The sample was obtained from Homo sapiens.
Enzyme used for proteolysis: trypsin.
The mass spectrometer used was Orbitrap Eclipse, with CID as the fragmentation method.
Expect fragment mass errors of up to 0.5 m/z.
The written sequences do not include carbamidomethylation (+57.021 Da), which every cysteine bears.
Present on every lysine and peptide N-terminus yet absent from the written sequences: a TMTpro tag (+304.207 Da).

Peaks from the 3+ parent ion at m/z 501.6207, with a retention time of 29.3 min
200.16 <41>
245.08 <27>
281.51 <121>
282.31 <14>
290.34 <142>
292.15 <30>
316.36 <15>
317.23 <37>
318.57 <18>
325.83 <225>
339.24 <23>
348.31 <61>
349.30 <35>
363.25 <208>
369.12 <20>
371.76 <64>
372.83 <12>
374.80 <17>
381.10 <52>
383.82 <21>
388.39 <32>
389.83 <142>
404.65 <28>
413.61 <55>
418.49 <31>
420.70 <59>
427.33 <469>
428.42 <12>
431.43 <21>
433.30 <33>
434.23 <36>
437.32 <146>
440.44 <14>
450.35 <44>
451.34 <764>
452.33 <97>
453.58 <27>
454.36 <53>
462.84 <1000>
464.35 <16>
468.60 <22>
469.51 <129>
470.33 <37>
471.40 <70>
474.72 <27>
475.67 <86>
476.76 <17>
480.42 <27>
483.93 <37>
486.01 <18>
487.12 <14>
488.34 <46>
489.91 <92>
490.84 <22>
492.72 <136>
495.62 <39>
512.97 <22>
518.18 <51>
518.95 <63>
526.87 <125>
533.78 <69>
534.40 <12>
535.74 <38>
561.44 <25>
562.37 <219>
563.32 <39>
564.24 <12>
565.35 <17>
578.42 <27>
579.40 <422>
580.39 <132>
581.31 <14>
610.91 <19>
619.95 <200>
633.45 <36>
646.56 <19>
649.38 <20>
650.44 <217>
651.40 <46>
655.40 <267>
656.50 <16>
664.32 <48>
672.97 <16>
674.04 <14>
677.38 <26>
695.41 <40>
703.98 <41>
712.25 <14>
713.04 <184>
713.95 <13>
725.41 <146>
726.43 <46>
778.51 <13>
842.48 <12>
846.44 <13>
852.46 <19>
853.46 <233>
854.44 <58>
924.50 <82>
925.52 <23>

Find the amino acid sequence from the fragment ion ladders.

For the precursor at m/z 501.6207 in charge state 3+, the neutral mass is 1501.840 Da.

The y-ion series, read from the C-terminus, with a start of 19.018 (water plus a proton):
y1 451.34: +432.32 = K(+304.21)
y2 579.40: +128.06 = Q
y3 650.44: +71.04 = A
y4 778.51: +128.07 = Q
MH+ - last y ion: 724.34 = an unread stretch

b fragments, read from the N-terminus, starting with one proton (1.007):
b2 562.37: +561.36 = a gap (could be A + W, or C(+57.02) + P, or E + Q, or R + T, after taking off the terminal +304.21, in either order)
b3 725.41: +163.04 = Y
b4 853.46: +128.05 = Q
b5 924.50: +71.04 = A
Beyond the last b ion, up to the whole peptide (MH+, less water): 560.34 = a gap (could be K(+304.21) + Q, in either order)

Result: (561.36 Da)YQAQK, incomplete where a mass is shown.

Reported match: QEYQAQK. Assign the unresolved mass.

The gap of 561.36 is (+304.21)-QE, calculated 561.308.
The peptide's calculated mass is 1501.839 Da.

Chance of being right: 0.99
Fragment matches:
451.34,y_1
579.40,y_2
290.34,y_2(2+)
650.44,y_3
325.83,y_3(2+)
778.51,y_4
389.83,y_4(2+)
471.40,y_5(2+)
562.37,b_2
725.41,b_3
363.25,b_3(2+)
853.46,b_4
427.33,b_4(2+)
924.50,b_5
462.84,b_5(2+)
633.45,y_3-17
526.87,b_6(2+) or y_6-18(2+)
452.33,y_1 isotope
563.32,b_2 isotope
580.39,y_2 isotope
651.40,y_3 isotope
726.43,b_3 isotope
854.44,b_4 isotope
925.52,b_5 isotope